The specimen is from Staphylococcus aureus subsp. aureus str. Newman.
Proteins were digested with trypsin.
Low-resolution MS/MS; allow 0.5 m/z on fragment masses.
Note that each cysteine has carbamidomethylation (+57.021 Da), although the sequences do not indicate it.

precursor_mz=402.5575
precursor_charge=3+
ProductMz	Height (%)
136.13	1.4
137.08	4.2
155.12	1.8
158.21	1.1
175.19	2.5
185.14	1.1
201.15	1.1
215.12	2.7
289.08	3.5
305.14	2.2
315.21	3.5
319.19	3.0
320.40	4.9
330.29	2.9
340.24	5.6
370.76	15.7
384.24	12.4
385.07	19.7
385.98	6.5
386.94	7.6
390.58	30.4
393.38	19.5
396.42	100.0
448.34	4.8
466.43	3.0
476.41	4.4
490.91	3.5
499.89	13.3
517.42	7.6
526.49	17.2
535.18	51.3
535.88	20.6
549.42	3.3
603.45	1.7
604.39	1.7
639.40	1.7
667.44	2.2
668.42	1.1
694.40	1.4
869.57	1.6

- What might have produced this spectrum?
  K(+8)AEETYK(+8)GQK(+8)
How sure: confident

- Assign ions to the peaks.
  535.18 -> y9^2; 526.49 -> b9^2 or y9-H2O^2; 370.76 -> y6^2; 499.89 -> y8^2; 517.42 -> b9-H2O^2; 340.24 -> y3; 448.34 -> b4-H2O; 476.41 -> y4; 490.91 -> y8-H2O^2; 549.42 -> b5-H2O; 319.19 -> b3-H2O; 466.43 -> b4; 639.40 -> y5; 869.57 -> y7

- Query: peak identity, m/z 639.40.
  m/z 639.40 is y5: the last 5 residues (YKGQK), charge 1+.

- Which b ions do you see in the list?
  b4.

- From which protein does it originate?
  Uncharacterized protein (NWMN_0364, A0A0H3K685), residues 61 to 70.